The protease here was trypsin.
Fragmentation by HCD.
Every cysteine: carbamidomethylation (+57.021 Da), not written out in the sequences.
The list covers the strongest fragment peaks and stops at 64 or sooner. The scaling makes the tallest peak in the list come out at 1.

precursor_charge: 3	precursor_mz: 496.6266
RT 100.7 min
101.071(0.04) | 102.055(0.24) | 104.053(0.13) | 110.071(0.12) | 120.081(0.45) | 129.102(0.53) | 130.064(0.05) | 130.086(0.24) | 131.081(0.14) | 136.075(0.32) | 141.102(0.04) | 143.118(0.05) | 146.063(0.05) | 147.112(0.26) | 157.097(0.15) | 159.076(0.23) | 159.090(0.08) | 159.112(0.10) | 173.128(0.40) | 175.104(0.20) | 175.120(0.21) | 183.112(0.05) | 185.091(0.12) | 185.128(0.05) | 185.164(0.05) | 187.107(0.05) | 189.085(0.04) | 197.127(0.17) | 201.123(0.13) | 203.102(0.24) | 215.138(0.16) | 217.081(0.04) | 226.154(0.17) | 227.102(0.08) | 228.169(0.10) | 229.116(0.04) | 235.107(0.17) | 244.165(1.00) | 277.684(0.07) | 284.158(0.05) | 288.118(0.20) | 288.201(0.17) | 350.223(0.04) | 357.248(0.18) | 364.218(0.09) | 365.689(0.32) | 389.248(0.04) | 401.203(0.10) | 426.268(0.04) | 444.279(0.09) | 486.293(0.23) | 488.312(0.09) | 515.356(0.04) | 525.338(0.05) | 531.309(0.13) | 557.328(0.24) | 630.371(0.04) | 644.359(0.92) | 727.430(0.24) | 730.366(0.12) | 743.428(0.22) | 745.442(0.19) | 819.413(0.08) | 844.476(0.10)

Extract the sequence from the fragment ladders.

Taking the precursor at m/z 496.6266 with its charge of 3+, we get a neutral mass of 1486.858 Da.

y-ion series, C-terminus onward, starting at 19.018 (water plus a proton):
y1 147.112: +128.094 = K
y2 244.165: +97.053 = P
y3 357.248: +113.083 = L/I
y4 486.293: +129.045 = E
y5 557.328: +71.035 = A
y6 644.359: +87.031 = S
y7 743.428: +99.069 = V
y8 844.476: +101.048 = T
MH+ exceeds the last y ion by 643.39, corresponding to a stretch that the mass alone does not identify

From the N-terminus, the b series, with one proton (1.007) as its origin:
b2 203.102: +202.095 = a gap that fits A + M, or T + T (order open)
b ion 531.309: +328.207 = a stretch that the mass alone does not identify
b ion 745.442: +214.133 = a gap that fits L/I + T (order open)

b 531.309 plus y 844.476 differs from the neutral mass plus two protons by 113.09 = L/I

From these steps alone: <202.095><328.207>LTVSAELPK. L = Leu or Ile.

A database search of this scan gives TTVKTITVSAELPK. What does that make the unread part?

Gap 202.095 -> TT (202.095)
Gap 328.207 -> VKT (328.211)
The peptide's calculated mass is 1486.861 Da.

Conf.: almost certain
Peaks accounted for: 147.112 (y1) | 244.165 (y2) | 357.248 (y3) | 486.293 (y4) | 557.328 (y5) | 644.359 (y6) | 743.428 (y7) | 844.476 (y8) | 203.102 (b2) | 531.309 (b5) | 745.442 (b7) | 129.102 (y1-H2O) | 130.086 (y1-NH3) | 226.154 (y2-H2O) | 185.091 (b2-H2O) | 284.158 (b3-H2O) | 727.430 (b7-H2O) | 364.218 (b7-H2O(2+)) | 175.104 (a2) | 131.081 (SA-CO internal) | 159.076 (SA internal) | 159.112 (VS-CO internal) | 173.128 (TV-CO internal) | 183.112 (TV-H2O internal) | 187.107 (VS internal) | 197.127 (TI-H2O internal) | 201.123 (TV internal) | 215.138 (TI internal) | 228.169 (VK internal) | 288.118 (SAE internal) | 401.203 (SAEL internal) | 444.279 (KTIT internal) | 102.055 (immonium E)